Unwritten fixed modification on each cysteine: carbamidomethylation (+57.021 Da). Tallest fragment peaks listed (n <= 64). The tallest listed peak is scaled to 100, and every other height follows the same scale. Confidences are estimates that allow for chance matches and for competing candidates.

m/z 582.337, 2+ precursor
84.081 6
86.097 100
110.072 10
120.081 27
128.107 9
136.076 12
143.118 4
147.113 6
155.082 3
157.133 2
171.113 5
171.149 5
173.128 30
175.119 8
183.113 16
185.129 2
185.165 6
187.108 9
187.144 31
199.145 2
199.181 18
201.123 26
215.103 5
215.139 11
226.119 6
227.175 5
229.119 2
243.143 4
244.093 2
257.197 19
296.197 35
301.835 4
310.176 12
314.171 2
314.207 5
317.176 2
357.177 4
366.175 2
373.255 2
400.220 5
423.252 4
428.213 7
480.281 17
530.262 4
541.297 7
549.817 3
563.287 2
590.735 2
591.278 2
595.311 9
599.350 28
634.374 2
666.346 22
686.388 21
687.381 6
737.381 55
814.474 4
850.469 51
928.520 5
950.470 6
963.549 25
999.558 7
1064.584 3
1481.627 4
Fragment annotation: 147.113 y1 +K | 310.176 y2 +Y | 480.281 y4 +GL | 595.311 y5 +D | 666.346 y6 +A | 737.381 y7 +A | 850.469 y8 +I | 963.549 y9 +I | 201.123 b2 +VT | 314.207 b3 +I | 183.113 b2-H2O | 296.197 b3-H2O | 999.558 b10-H2O | 173.128 a2 | 143.118 internal-GL-CO | 157.133 internal-IA-CO | 171.113 internal-GL | 185.129 internal-IA | 187.144 internal-TI-CO | 199.181 internal-II-CO | 215.139 internal-TI | 227.175 internal-II | 244.093 internal-ADG | 357.177 internal-ADGL | 84.081 imm K-NH3 | 86.097 imm L/I | 136.076 imm Y
Hits:
#1 VTIIAADGLYK: 0.99
PTMs: none | Monoisotopic mass: 1162.6598 Da | Cleavages seen: 8 of 10 | From protein: E3 ubiquitin-protein ligase (SMACR_06117, A0A8S8ZZX6) | Taxon: Sordaria macrospora | Measured neutral mass: 1162.659 Da | Residues the ladder does not order: V1-T2, G8-L9

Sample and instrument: The sample is from Sordaria macrospora. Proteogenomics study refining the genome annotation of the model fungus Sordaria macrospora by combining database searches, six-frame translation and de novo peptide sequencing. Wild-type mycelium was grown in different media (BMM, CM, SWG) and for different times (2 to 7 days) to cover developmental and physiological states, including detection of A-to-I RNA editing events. Experimental condition: strain: R19027 (wild type); genotype: wild type; genome: PRJNA391581; material: mycelium; time: 7 days; medium: BMM liquid medium; method: trypsin digestion, pH 8. Enzyme used for proteolysis: trypsin.